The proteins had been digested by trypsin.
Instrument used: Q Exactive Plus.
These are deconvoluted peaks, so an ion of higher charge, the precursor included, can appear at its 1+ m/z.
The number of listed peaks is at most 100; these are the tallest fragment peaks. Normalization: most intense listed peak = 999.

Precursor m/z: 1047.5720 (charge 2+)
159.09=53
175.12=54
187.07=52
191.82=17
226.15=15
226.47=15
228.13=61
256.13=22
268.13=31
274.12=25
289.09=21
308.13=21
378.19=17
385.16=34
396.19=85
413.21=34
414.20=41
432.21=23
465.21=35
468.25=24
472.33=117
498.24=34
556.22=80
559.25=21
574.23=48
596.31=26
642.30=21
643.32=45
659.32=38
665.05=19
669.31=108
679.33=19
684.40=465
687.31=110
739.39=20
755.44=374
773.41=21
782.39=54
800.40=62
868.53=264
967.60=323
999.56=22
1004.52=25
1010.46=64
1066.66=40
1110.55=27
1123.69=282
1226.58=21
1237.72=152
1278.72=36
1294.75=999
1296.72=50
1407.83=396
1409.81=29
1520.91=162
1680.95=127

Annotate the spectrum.
175.12 (y1 +R), 472.33 (y4 +ALL), 684.40 (y6 +PD), 755.44 (y7 +A), 868.53 (y8 +L), 967.60 (y9 +V), 1066.66 (y10 +V), 1123.69 (y11 +G), 1237.72 (y12 +N), 1294.75 (y13 +G), 1407.83 (y14 +I), 1520.91 (y15 +L), 1680.95 (y16 +C(+57.02)), 187.07 (b2 +EG), 414.20 (b4 +VQ), 574.23 (b5 +C(+57.02)), 687.31 (b6 +L), 800.40 (b7 +I), 268.13 (b3-H2O), 396.19 (b4-H2O), 556.22 (b5-H2O), 669.31 (b6-H2O), 782.39 (b7-H2O), 1010.46 (b10-H2O), 659.32 (a6), 228.13 (internal VQ), 274.12 (internal C(+57.02)L)

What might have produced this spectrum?
EGVQC(+57.02)LIGNGVVLAPDALLR [almost certain]

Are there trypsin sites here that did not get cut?
None were missed.

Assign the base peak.
For m/z 1294.75, the assignment is y13: the last 13 residues (GNGVVLAPDALLR), charge 1+.

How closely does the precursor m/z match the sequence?
We calculate m/z 1047.5724, so the error is -0.4 ppm.